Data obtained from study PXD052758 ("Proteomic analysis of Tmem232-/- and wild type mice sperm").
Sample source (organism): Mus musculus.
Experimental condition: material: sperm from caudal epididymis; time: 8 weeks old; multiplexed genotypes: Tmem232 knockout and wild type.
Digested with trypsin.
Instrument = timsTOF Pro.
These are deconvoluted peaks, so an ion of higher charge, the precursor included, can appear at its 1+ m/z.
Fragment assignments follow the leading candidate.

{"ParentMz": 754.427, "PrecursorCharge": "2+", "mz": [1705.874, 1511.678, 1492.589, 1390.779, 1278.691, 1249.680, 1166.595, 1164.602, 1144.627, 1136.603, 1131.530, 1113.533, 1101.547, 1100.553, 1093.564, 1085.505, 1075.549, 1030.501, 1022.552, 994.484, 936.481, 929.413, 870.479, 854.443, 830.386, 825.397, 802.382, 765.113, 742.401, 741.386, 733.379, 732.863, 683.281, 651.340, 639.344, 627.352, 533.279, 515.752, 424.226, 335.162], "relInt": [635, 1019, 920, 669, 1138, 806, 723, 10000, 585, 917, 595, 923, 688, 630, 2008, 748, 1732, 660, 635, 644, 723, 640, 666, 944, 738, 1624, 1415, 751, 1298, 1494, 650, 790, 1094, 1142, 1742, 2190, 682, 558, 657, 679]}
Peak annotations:
  1164.60 b(12)
  1093.56 b(11)
  639.34 b(13)(2+)
  1075.55 b(11)-H2O
  741.39 b(7)
  1136.60 a(12)
  1390.78 b(14)
Matches:
* GITSRPEPPSAAILV, very likely, 85%
* other, long shot, 15%
Modified residues: none | Elemental formula: C67H114N18O21 | Theoretical neutral mass: 1506.8406 Da | Matched intensity: 39% | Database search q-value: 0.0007 | Protein match: Extended synaptotagmin-1 (Esyt1, Q3U7R1) | Protein positions: 457-471 | Organism: Mus musculus